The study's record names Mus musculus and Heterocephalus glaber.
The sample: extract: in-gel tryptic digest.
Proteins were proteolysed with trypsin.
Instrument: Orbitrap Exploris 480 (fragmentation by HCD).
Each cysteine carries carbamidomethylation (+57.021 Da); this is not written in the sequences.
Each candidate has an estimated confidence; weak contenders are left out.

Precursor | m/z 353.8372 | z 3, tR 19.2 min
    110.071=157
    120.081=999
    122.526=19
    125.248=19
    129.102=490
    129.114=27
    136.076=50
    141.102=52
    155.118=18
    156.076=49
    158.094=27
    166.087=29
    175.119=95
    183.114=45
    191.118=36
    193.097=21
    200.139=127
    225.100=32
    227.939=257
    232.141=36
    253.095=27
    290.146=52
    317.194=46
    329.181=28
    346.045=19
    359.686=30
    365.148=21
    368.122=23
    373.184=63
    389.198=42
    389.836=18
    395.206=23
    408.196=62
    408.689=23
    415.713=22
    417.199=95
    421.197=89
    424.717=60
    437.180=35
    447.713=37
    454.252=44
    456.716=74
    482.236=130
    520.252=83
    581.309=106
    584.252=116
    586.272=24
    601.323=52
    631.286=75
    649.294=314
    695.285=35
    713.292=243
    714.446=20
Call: FAKEFM(ox)DR
Confidence in the match: 0.99
Modifications: oxidation on M6
Monoisotopic mass: 1058.4855 Da
Share of listed intensity explained: 52%
Backbone bonds with an ion: 7 of 7
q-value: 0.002
Precursor neutral mass: 1058.490 Da
Annotation: 120.08: imm(F); 129.11: imm(R); 158.09: y1-NH3; 175.12: y1; 191.12: a2; 290.15: y2; 329.18: int(AKE); 373.18: y3-CH4SO; 389.20: y6-CH4SO²⁺; 421.20: y6²⁺; 424.72: y7-CH4SO²⁺; 437.18: y3; 447.71: y7-H2O²⁺; 456.72: y7²⁺; 520.25: y4-CH4SO; 584.25: y4; 649.29: y5-CH4SO; 695.29: y5-H2O; 713.29: y5